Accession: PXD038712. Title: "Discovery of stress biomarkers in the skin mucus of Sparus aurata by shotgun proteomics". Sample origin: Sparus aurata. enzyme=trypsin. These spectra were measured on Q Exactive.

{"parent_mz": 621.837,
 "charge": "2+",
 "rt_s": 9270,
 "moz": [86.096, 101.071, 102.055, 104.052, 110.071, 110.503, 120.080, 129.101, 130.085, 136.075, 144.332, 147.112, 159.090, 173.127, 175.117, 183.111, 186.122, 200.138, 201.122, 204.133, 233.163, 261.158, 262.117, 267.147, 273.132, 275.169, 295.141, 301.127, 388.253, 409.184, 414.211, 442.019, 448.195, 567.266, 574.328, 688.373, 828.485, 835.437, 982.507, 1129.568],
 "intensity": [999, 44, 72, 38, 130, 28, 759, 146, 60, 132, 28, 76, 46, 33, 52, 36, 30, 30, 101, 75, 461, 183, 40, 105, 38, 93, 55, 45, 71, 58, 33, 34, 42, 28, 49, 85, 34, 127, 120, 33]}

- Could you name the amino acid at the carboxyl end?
  K, lysine.

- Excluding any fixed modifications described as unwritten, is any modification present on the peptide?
  Negative.

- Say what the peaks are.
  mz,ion
86.096,imm L/I
120.080,imm F
129.101,y1-18
130.085,y1-17
147.112,y1
159.090,imm W
186.122,y2-18
204.133,y2
233.163,a2
261.158,b2
262.117,int FN
267.147,int FF-28
273.132,int NW-28
275.169,y3
295.141,int FF
301.127,int NW
388.253,y4
409.184,int FFN
414.211,int NWL
448.195,int FNW
574.328,y5
688.373,y6
835.437,y7
982.507,y8
1129.568,y9

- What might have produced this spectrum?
  IFFFNWLAGK [99%]

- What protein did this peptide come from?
  Rapunzel 5 (rpz5, A0A671W2N1), residues 283 to 292.

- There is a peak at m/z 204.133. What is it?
  Peak m/z 204.133 -> y2: the last 2 residues (GK), charge 1+.